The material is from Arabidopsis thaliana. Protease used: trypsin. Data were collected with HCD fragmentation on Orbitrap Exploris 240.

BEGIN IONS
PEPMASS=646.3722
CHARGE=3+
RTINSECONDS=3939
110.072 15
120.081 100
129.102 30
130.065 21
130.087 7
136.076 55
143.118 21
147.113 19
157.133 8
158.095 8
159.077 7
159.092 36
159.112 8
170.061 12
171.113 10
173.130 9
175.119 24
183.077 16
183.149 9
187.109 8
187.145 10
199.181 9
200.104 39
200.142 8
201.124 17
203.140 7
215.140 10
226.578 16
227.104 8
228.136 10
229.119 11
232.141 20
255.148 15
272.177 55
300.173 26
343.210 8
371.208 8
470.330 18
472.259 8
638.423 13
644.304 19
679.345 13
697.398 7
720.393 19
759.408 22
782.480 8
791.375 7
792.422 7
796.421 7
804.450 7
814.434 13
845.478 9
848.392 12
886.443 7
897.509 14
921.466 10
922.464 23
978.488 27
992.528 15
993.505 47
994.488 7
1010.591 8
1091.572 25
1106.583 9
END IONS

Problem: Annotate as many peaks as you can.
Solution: 129.102 (y_1-H2O), 130.087 (y_1-NH3), 147.113 (y_1), 187.145 (y_3²⁺), 201.124 (a_2), 229.119 (b_2), 300.173 (b_5²⁺), 470.330 (y_4), 638.423 (y_6), 782.480 (y_8), 796.421 (b_7-H2O), 814.434 (b_7), 897.509 (y_9), 1010.591 (y_10)

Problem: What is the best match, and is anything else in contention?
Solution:
1. DLKLENTLLDGSPAPLLK - near certain

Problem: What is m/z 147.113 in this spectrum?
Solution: The annotation at m/z 147.113 is y_1, which stands for the last residue (K), charge 1+.